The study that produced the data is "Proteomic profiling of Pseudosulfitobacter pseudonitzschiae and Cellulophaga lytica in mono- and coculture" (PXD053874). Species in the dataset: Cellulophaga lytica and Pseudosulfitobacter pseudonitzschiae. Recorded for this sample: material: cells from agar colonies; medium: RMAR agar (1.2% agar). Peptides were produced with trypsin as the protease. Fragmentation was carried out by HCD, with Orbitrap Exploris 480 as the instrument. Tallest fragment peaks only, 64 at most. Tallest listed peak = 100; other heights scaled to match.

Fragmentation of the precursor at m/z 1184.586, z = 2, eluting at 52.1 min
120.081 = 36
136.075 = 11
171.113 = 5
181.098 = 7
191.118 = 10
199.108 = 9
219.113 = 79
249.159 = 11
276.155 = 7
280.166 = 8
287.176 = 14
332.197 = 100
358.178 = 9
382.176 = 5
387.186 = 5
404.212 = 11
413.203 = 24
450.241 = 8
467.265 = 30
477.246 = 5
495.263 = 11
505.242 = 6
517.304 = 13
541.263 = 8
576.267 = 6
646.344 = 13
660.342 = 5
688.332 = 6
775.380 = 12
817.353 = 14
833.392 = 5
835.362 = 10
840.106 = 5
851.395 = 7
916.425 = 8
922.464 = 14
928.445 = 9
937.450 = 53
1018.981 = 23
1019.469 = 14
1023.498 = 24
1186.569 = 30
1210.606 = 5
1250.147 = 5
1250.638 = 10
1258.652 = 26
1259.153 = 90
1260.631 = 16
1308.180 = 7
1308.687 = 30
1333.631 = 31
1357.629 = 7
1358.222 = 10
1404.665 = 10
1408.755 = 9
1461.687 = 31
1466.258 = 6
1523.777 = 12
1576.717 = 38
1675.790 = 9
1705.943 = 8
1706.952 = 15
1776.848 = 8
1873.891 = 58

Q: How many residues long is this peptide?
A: Peptide length = 20 residues.

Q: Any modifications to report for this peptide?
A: None.

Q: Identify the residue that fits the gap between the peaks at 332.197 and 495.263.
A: It works out to 163.066, which fits tyrosine (Y) (residue mass 163.063).

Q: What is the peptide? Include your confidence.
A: FALYPTVDGAFYTFEELQEK
Certainty: high

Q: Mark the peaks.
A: 120.08 immonium F | 136.08 immonium Y | 171.11 PT-CO internal | 181.10 PT-H2O internal | 191.12 a2 | 199.11 PT internal | 219.11 b2 | 276.16 y2 | 332.20 b3 | 382.18 AFY internal | 387.19 y3-NH3 | 404.21 y3 | 413.20 PTVD internal | 467.27 a4 | 477.25 b4-H2O | 495.26 b4 | 517.30 y4 | 541.26 PTVDGA internal | 646.34 y5 | 775.38 y6 | 922.46 y7 | 928.45 y16-H2O 2+ | 937.45 y16 2+ | 1018.98 y17 2+ | 1023.50 y8 | 1186.57 y9 | 1333.63 y10 | 1404.67 y11 | 1461.69 y12 | 1576.72 y13 | 1675.79 y14 | 1776.85 y15 | 1873.89 y16

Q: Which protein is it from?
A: Chaperone protein HtpG (Celly_0492, F0R9Z8, Cellulophaga lytica), residues 401 to 420.

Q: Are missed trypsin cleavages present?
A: Zero missed sites.

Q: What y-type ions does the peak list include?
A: y2, y3, y4, y5, y6, y7, y8, y9, y10, y11, y12, y13, y14, y15, y16 and y17.

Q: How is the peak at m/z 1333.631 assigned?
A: That peak, m/z 1333.631, is y10: the last 10 residues (FYTFEELQEK), charge 1+.